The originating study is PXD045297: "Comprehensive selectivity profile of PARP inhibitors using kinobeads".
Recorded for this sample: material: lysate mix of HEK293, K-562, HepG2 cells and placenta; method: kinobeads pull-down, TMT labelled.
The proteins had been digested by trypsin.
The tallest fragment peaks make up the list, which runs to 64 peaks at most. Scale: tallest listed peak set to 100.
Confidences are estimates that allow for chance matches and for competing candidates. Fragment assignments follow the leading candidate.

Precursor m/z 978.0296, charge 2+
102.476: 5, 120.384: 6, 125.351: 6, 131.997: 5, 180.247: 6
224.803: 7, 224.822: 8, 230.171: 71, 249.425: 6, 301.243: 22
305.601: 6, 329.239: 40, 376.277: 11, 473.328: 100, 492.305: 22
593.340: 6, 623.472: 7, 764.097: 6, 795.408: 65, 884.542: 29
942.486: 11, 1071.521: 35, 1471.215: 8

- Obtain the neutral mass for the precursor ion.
  Subtract 1.00728 from the m/z and multiply the result by 2: 1954.045 Da.

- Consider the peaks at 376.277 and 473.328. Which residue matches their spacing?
  Between the peaks lies a gap of 97.051, matching proline (P), for which the residue mass is 97.053.

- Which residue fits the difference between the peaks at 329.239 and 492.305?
  Observed difference: 163.066. Matching residue: tyrosine (Y). Residue mass: 163.063.

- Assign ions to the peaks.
  473.33 → y2
230.17 → whole tag
795.41 → b5
329.24 → b1
1071.52 → b7
884.54 → y6
301.24 → a1
492.31 → b2
942.49 → b6
376.28 → y1

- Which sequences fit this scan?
  #1 (+229.16)-VYTSDFEPVTNPK(+229.16), 0.99

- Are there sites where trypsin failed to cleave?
  Missed cleavages: none.

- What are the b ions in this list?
  b1, b2, b5, b6 and b7.